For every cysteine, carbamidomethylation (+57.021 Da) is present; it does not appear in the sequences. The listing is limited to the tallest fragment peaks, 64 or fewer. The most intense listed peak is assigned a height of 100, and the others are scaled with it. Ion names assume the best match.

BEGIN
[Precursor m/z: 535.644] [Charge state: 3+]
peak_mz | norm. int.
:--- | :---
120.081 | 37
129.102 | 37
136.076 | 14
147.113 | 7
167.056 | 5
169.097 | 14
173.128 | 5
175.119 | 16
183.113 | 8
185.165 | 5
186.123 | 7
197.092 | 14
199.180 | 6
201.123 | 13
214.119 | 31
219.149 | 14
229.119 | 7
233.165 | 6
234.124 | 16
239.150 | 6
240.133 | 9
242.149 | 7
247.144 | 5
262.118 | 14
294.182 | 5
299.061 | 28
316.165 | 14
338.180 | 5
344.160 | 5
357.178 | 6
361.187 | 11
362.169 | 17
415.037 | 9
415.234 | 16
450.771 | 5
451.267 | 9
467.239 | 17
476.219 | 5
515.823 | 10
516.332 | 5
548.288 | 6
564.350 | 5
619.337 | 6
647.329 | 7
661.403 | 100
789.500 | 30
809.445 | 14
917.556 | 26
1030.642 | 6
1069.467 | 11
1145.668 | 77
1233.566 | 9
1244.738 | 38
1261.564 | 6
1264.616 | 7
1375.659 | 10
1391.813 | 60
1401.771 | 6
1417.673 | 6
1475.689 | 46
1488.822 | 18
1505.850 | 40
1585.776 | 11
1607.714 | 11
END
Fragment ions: y1+ +R (175.119), y2+ +Y (338.180), y3+ +L (451.267), y4+ +L (564.350), y5+ +P (661.403), y6+ +K (789.500), y7+ +Q (917.556), y8+ +L (1030.642), y8++ (515.823), y9+ +D (1145.668), y10+ +V (1244.738), y11+ +F (1391.813), y12+ +N (1505.850), b2+ +VN (214.119), b3+ +F (361.187), y7-NH3++ (450.771), y12-NH3+ (1488.822), b2-NH3+ (197.092), b3-NH3+ (344.160), a2+ (186.123), internal DL-CO (201.123), internal FV-CO (219.149), internal DL (229.119), internal NF-CO (234.124), internal LQ (242.149), internal FV (247.144), internal NF (262.118), internal DLQ (357.178), internal FVD (362.169), immonium F (120.081), immonium Y (136.076)
Plausible peptides:
#1 VNFVDLQKPLLYR (99%)
Mods: none; Chemical formula: C76H121N19O19; Monoisotopic mass: 1603.9086 Da; Matched intensity: 65%; Species: Arabidopsis thaliana; Stretches of unproven order: none

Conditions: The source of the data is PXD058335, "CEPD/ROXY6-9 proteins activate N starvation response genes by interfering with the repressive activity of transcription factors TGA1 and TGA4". Taxonomy: Arabidopsis thaliana. Sample details: strain: Col-0; material: root; treatment: biotin 150 µM, 1 h; extract: streptavidin pull-down of biotinylated proteins. Peptides were generated by digestion with trypsin. The mass spectrometer used for acquisition was Q Exactive HF. The software merged each recognised isotope cluster into one peak at charge 1.